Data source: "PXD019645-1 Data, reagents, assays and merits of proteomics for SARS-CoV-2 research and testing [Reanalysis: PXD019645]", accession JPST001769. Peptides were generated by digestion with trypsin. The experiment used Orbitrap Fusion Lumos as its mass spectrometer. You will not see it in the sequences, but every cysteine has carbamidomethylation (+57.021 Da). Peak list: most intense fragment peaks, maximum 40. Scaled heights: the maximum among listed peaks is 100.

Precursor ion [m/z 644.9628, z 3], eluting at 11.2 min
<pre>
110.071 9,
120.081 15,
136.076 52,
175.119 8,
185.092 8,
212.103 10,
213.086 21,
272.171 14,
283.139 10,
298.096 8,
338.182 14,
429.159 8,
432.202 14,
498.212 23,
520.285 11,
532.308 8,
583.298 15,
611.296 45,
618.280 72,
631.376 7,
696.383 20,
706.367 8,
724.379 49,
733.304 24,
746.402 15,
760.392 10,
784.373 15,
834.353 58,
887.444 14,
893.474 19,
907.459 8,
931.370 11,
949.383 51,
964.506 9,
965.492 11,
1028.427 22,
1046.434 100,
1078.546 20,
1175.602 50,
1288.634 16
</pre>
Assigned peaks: 175.119: y1, 272.171: y2, 432.202: y3, 618.280: y4, 733.304: y5, 834.353: y6, 949.383: y7, 1046.434: y8, 338.182: b3, 498.212: b4, 611.296: b5, 724.379: b6, 887.444: b7, 931.370: y7-H2O, 1028.427: y8-H2O, 706.367: b6-H2O, 583.298: a5, 696.383: a6, 185.092: PD-CO internal, 213.086: PD internal, 298.096: HC internal, 429.159: PDTD internal, 110.071: imm H, 136.076: imm Y
Proposed sequence: SIHCLLYPDTDWCPR (confidence 0.99)
Intensity explained: 74%
Measured neutral mass: 1931.867 Da
Residues the ladder does not order: S1-H3